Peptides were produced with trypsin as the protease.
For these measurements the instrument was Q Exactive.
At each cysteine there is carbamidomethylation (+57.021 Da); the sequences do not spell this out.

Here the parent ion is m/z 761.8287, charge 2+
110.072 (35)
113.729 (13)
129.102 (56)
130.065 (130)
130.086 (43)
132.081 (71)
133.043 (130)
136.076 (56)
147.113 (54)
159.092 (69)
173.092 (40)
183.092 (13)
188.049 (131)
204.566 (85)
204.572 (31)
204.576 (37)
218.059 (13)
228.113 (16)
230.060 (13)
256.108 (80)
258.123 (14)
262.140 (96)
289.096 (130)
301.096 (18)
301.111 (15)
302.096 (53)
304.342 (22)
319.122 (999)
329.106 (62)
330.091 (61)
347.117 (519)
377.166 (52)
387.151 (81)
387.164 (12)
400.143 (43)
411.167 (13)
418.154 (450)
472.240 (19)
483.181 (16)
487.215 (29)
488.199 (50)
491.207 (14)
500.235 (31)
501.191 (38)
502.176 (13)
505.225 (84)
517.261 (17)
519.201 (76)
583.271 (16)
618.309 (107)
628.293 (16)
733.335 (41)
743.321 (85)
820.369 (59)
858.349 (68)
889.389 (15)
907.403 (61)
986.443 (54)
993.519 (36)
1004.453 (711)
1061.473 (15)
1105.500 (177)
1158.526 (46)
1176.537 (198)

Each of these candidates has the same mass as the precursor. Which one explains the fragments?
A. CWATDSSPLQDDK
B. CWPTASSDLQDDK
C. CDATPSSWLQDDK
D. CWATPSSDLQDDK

CWATPSSDLQDDK (D). Matched b and y ions by option: 11 for A, 10 for B, 6 for C and 14 for D.

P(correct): 0.99
Matched peaks: 147.113 = y1; 262.140 = y2; 377.166 = y3; 505.225 = y4; 618.309 = y5; 733.335 = y6; 820.369 = y7; 907.403 = y8; 1004.453 = y9; 1105.500 = y10; 1176.537 = y11; 347.117 = b2; 418.154 = b3; 519.201 = b4; 129.102 = y1-H2O; 130.086 = y1-NH3; 487.215 = y4-H2O; 488.199 = y4-NH3; 889.389 = y8-H2O; 986.443 = y9-H2O; 1158.526 = y11-H2O; 329.106 = b2-H2O; 400.143 = b3-H2O; 501.191 = b4-H2O; 133.043 = a1; 319.122 = a2; 491.207 = a4; 173.092 = int AT; 258.123 = int WA; 387.151 = int PSSD; 500.235 = int PSSDL; 628.293 = int PSSDLQ; 159.092 = immonium W